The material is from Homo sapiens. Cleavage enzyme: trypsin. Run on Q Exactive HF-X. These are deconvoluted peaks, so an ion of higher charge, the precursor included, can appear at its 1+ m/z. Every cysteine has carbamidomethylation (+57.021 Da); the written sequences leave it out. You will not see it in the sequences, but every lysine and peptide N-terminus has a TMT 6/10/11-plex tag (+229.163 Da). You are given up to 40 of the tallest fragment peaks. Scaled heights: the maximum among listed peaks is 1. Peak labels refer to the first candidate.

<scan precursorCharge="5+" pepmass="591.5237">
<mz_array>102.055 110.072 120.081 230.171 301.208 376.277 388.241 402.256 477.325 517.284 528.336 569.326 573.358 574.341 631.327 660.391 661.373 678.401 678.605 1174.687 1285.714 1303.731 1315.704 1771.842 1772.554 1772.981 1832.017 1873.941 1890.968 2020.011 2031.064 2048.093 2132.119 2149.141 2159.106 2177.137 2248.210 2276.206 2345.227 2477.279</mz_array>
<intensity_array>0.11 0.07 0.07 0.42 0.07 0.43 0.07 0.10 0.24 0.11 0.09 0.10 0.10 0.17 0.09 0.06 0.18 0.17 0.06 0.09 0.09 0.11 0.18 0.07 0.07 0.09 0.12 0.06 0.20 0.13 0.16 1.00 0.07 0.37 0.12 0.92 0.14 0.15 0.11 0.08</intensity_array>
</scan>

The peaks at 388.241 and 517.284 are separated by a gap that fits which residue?
Gap 129.043: glutamate (E), residue mass 129.043.

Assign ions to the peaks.
102.06: Imm-E, 230.17: cleaved tag, 301.21: b1, 376.28: y1, 388.24: b2, 477.33: y2, 517.28: b3, 573.36: y3-18, 574.34: y3-17, 631.33: b4, 660.39: y4-18, 661.37: y4-17, 678.40: y4, 1832.02: b10, 2031.06: b12-17, 2048.09: b12, 2149.14: a13, 2177.14: b13, 2248.21: a14, 2276.21: b14, 2345.23: b15-18, 2477.28: b16

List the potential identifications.
* ASENNENKKETDEVSNTK (confidence 99%)

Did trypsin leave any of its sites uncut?
Yes, 2: after K8 and K9.

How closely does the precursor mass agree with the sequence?
Error +0.3 ppm vs. calculated m/z 591.5235.

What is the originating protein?
Protein PRRC2C (PRRC2C, Q9Y520), residues 357 to 374.

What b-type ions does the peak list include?
b1, b2, b3, b4, b10, b12, b13, b14 and b16.